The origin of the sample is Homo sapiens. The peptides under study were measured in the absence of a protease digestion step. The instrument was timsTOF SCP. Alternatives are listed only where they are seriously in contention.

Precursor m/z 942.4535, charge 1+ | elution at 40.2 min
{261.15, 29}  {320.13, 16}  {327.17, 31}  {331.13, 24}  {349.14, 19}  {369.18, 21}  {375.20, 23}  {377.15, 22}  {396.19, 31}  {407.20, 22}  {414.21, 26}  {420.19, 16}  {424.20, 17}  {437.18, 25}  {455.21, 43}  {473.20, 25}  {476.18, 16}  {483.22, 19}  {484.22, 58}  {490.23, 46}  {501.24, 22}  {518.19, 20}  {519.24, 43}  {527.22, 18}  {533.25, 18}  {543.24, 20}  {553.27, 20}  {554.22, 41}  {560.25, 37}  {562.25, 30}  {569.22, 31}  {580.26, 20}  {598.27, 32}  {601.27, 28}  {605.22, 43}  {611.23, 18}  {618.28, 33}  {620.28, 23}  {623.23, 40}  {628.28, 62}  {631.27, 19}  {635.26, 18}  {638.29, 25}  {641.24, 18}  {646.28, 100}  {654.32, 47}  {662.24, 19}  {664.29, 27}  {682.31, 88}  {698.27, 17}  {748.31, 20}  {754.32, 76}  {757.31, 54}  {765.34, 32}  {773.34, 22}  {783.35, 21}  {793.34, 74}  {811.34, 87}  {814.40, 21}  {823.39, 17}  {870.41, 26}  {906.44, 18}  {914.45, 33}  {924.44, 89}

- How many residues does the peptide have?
  9 residues in total.

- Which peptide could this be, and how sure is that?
  - GLSSSSYEL | 99%

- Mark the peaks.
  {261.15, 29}[y2]  {320.13, 16}[unassigned]  {327.17, 31}[b4-H2O]  {331.13, 24}[unassigned]  {349.14, 19}[int. SSSS]  {369.18, 21}[unassigned]  {375.20, 23}[unassigned]  {377.15, 22}[unassigned]  {396.19, 31}[unassigned]  {407.20, 22}[unassigned]  {414.21, 26}[b5-H2O]  {420.19, 16}[unassigned]  {424.20, 17}[y3]  {437.18, 25}[unassigned]  {455.21, 43}[unassigned]  {473.20, 25}[unassigned]  {476.18, 16}[unassigned]  {483.22, 19}[unassigned]  {484.22, 58}[unassigned]  {490.23, 46}[unassigned]  {501.24, 22}[b6-H2O]  {518.19, 20}[unassigned]  {519.24, 43}[b6]  {527.22, 18}[unassigned]  {533.25, 18}[unassigned]  {543.24, 20}[unassigned]  {553.27, 20}[unassigned]  {554.22, 41}[unassigned]  {560.25, 37}[unassigned]  {562.25, 30}[unassigned]  {569.22, 31}[unassigned]  {580.26, 20}[y5-H2O]  {598.27, 32}[y5]  {601.27, 28}[unassigned]  {605.22, 43}[unassigned]  {611.23, 18}[unassigned]  {618.28, 33}[unassigned]  {620.28, 23}[unassigned]  {623.23, 40}[unassigned]  {628.28, 62}[unassigned]  {631.27, 19}[unassigned]  {635.26, 18}[unassigned]  {638.29, 25}[unassigned]  {641.24, 18}[unassigned]  {646.28, 100}[unassigned]  {654.32, 47}[a7]  {662.24, 19}[unassigned]  {664.29, 27}[b7-H2O]  {682.31, 88}[b7]  {698.27, 17}[unassigned]  {748.31, 20}[unassigned]  {754.32, 76}[y7-H2O]  {757.31, 54}[unassigned]  {765.34, 32}[unassigned]  {773.34, 22}[unassigned]  {783.35, 21}[a8]  {793.34, 74}[b8-H2O]  {811.34, 87}[b8]  {814.40, 21}[unassigned]  {823.39, 17}[unassigned]  {870.41, 26}[unassigned]  {906.44, 18}[unassigned]  {914.45, 33}[unassigned]  {924.44, 89}[p-H2O]

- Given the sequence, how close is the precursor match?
  m/z (calc) = 942.4415; error = +12.8 ppm.

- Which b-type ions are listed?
  b6, b7 and b8.

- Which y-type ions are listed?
  y2, y3 and y5.

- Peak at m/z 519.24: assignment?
  The peak at m/z 519.24 comes from b6, that is, the first 6 residues (GLSSSS), charge 1+.